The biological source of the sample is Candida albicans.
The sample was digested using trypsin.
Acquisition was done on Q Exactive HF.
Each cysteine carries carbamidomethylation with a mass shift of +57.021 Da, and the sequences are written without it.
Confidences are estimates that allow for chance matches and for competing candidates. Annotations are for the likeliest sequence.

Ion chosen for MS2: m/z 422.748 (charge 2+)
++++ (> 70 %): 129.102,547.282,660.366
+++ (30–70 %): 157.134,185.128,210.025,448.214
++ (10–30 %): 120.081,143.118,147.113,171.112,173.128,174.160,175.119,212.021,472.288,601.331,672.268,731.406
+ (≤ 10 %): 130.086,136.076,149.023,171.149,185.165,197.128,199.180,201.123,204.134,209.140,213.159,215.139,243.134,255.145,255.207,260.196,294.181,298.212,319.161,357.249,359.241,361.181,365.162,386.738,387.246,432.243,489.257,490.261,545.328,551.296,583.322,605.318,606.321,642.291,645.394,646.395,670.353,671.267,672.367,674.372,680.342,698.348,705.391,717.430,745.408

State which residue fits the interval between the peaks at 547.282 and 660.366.
Taking the difference yields 113.084, in agreement with leucine or isoleucine (L/I), residue mass 113.084.

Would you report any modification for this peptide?
Negative.

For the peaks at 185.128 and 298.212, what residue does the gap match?
That is a gap of 113.084, so it matches leucine or isoleucine (L/I) (residue mass 113.084).

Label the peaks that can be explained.
ion	m/z
y6	660.366
y5	547.282
a2	157.134
b2	185.128
y4	448.214
y1	175.119
y7	731.406
b3	298.212
y3	361.181

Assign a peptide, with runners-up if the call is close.
IAIVSADR [very strong]

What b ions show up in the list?
b2 and b3.

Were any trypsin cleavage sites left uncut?
It has none.

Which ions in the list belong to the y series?
y1, y3, y4, y5, y6 and y7.

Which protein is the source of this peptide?
Translation initiation factor RLI1 (RLI1, Q5AI20), residues 23 to 30.